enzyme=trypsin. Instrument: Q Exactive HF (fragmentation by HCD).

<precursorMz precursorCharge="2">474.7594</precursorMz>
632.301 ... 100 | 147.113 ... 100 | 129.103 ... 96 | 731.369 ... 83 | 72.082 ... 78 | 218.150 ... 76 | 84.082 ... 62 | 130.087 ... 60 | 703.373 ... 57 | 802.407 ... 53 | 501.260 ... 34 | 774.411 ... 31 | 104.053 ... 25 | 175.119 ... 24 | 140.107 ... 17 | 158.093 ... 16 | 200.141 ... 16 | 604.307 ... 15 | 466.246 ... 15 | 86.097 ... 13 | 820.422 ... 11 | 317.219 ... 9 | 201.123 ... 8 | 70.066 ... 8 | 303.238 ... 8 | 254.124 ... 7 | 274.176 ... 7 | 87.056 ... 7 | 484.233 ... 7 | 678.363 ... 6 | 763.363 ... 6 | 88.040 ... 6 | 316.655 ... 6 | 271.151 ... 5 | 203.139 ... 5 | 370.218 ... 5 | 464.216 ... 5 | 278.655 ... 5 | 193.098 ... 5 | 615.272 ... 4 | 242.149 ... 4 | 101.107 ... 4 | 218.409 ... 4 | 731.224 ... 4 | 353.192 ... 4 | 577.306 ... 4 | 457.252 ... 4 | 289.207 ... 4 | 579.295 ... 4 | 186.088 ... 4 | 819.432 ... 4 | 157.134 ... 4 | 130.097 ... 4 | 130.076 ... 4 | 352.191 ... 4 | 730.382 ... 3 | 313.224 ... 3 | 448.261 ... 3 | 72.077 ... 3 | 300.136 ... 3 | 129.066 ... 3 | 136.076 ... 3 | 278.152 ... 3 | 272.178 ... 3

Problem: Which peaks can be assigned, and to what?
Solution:
- 147.113: y1 +K
- 218.150: y2 +A
- 317.219: y3 +V
- 448.261: y4 +M
- 579.295: y5 +M
- 678.363: y6 +V
- 271.151: b2 +NR
- 370.218: b3 +V
- 501.260: b4 +M
- 632.301: b5 +M
- 316.655: b5++
- 731.369: b6 +V
- 802.407: b7 +A
- 129.103: y1-H2O
- 130.087: y1-NH3
- 200.141: y2-H2O
- 201.123: y2-NH3
- 254.124: b2-NH3
- 353.192: b3-NH3
- 484.233: b4-NH3
- 615.272: b5-NH3
- 87.056: a1
- 604.307: a5
- 703.373: a6
- 774.411: a7
- 466.246: precursor-NH3++
- 72.082: imm(V)
- 84.082: imm(K-NH3)
- 101.107: imm(K)
- 104.053: imm(M)

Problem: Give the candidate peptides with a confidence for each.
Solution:
1. NRVMMVAK - 99%

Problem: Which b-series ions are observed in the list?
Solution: b2, b3, b4, b5, b6 and b7.